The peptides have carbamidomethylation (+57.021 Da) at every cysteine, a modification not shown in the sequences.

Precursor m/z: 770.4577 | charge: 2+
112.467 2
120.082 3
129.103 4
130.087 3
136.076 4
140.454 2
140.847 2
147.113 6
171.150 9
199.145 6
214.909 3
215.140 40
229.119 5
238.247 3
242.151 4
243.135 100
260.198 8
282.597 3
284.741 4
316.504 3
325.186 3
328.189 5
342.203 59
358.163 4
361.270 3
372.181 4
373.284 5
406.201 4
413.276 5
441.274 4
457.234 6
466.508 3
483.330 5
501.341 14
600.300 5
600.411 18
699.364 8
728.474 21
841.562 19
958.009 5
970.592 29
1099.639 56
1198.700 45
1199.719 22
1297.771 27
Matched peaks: 147.11 is y1 +K | 260.20 is y2 +L | 373.28 is y3 +I | 501.34 is y4 +Q | 600.41 is y5 +V | 728.47 is y6 +Q | 841.56 is y7 +L | 970.59 is y8 +E | 1099.64 is y9 +E | 1198.70 is y10 +V | 1297.77 is y11 +V | 243.14 is b2 +IE | 342.20 is b3 +V | 441.27 is b4 +V | 699.36 is b6 +EE | 129.10 is y1-18 | 130.09 is y1-17 | 483.33 is y4-18 | 215.14 is a2 | 413.28 is a4 | 171.15 is int. VV-28 | 199.15 is int. VV | 229.12 is int. EV | 242.15 is int. LQ | 328.19 is int. EVV | 358.16 is int. VEE | 457.23 is int. EVVE
Best hit: IEVVEELQVQILK (99%)
PTMs: none
Calculated mass: 1538.8920 Da
Precursor error: +5.8 ppm
Source protein: E3 ubiquitin-protein ligase RNF123 (RNF123, Q5XPI4)
Location: 497-509
Organism: Homo sapiens
Neutral mass: 1538.901 Da

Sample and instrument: The sample was taken from Homo sapiens. Proteins were digested with trypsin. Fragmentation | HCD.